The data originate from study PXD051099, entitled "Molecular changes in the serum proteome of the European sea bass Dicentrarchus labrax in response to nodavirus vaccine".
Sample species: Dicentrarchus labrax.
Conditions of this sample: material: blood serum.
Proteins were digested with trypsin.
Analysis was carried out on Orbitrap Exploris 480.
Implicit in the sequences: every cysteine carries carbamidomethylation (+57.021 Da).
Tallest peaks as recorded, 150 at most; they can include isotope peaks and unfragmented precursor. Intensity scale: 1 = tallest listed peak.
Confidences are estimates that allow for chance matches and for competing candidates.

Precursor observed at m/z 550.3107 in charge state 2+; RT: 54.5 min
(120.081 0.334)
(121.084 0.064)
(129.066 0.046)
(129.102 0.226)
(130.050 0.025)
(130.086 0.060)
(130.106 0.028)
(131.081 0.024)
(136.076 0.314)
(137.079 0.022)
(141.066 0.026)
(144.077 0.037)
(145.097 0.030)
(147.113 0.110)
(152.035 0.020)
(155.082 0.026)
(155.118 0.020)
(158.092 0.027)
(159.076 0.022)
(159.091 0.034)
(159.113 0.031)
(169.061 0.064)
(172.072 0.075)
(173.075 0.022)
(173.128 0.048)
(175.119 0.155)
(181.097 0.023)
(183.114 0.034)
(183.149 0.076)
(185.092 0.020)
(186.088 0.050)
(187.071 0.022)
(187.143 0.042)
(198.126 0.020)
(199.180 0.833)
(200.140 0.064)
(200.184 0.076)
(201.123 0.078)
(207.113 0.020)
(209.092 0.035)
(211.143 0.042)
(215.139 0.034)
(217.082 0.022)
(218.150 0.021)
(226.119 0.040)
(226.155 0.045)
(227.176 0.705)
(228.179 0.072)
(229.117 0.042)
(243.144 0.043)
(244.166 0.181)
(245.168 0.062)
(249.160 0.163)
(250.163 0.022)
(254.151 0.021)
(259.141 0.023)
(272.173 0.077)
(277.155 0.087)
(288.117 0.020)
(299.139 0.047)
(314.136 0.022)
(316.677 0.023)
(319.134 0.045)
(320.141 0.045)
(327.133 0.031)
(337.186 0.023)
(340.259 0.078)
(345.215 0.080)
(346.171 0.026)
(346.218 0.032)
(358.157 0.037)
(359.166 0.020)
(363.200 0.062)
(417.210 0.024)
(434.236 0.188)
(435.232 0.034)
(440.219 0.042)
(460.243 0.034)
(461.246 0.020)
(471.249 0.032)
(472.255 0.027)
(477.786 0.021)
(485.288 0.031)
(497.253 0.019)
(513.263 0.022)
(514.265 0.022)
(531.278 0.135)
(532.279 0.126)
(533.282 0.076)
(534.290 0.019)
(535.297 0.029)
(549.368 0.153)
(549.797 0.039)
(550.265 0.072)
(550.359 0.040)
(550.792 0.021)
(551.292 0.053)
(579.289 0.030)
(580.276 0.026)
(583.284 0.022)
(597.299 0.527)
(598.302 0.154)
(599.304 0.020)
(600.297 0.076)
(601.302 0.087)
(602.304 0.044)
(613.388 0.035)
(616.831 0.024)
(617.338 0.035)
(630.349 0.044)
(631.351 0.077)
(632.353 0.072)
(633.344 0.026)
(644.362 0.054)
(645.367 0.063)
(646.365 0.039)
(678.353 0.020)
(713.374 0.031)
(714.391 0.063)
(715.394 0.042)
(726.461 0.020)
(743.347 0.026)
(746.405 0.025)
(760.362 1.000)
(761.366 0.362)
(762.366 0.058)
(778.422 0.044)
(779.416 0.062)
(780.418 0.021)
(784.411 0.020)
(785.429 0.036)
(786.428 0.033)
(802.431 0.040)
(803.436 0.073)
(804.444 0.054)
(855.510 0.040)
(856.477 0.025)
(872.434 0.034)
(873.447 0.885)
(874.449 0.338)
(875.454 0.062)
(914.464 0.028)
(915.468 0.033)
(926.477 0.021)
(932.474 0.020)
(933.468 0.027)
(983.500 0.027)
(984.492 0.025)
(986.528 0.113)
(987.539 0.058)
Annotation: 131.081 (internal AS-CO) | 136.076 (immonium Y) | 137.079 (immonium Y+i) | 141.066 (internal AS-H2O) | 158.092 (y1-NH3) | 159.076 (internal AS) | 175.119 (y1) | 199.180 (a2) | 200.184 (a2+i) | 227.176 (b2) | 228.179 (b2+i) | 249.160 (internal IY-CO) | 250.163 (internal IY-CO+i) | 259.141 (y2-NH3) | 277.155 (internal IY) | 299.139 (internal YY-CO) | 327.133 (internal YY) | 340.259 (b3) | 346.171 (y3-NH3) | 363.200 (y3) | 417.210 (y4-NH3) | 434.236 (y4) | 440.219 (internal IYY) | 579.289 (y5-H2O) | 580.276 (y5-NH3) | 597.299 (y5) | 598.302 (y5+i) | 599.304 (y5+2i) | 760.362 (y6) | 761.366 (y6+i) | 762.366 (y6+2i) | 873.447 (y7) | 874.449 (y7+i) | 875.454 (y7+2i) | 986.528 (y8) | 987.539 (y8+i)
Putative IDs:
1. LLIYYASTR: 99%
Calculated mass: 1098.6073 Da | Matched intensity: 56% | Observed mass: 1098.607 Da